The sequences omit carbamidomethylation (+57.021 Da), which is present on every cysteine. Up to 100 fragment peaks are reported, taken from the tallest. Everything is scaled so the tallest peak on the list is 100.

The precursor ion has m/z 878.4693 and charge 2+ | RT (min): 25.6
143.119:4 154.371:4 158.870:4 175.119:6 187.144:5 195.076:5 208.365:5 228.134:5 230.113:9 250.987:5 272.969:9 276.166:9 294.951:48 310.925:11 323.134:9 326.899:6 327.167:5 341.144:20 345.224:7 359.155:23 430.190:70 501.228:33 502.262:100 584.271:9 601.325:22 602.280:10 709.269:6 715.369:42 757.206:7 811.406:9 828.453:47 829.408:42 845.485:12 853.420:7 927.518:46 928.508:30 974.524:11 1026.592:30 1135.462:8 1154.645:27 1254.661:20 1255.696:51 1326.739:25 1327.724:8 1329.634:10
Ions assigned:
  175.12 y(1) +R
  276.17 y(2) +T
  502.26 y(4) +PE
  601.33 y(5) +V
  715.37 y(6) +N
  828.45 y(7) +L
  927.52 y(8) +V
  1026.59 y(9) +V
  1154.65 y(10) +Q
  1255.70 y(11) +T
  1326.74 y(12) +A
  359.16 b(3) +[+42.0106]-STQ
  430.19 b(4) +A
  501.23 b(5) +A
  602.28 b(6) +T
  829.41 b(8) +QV
  1254.66 b(12)
  341.14 b(3)-18
  584.27 b(6)-18
  811.41 b(8)-18
  228.13 internal QV
  230.11 internal TQ
What it could be:
* [+42.0106]-STQAATQVVLNVPETR 99%
Formula: C74H126N22O27; Monoisotopic mass: 1754.9163 Da; Precursor error: +4.4 ppm; Matched intensity: 74%; Bonds covered: 12 of 15; Protein match: Mitochondrial-processing peptidase subunit beta (PMPCB, O75439); Position in protein: 44-59; Protein's organism: Homo sapiens; Precursor neutral mass: 1754.924 Da

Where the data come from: Taxonomy: Homo sapiens. Protein amino groups acetylated, ubiquitin removed by USP2 catalytic core, freed lysine amines chemically tagged; ubiquitinated peptides isolated by COFRADIC fractionation; LC-MS/MS on Q Exactive. Sample details: run type: fraction series; strain: Jurkat; material: cell lysate; extract: ubiquitinated peptides (COFRADIC enrichment); method: Q Exactive. Enzyme: trypsin. Fragment ions were generated by HCD.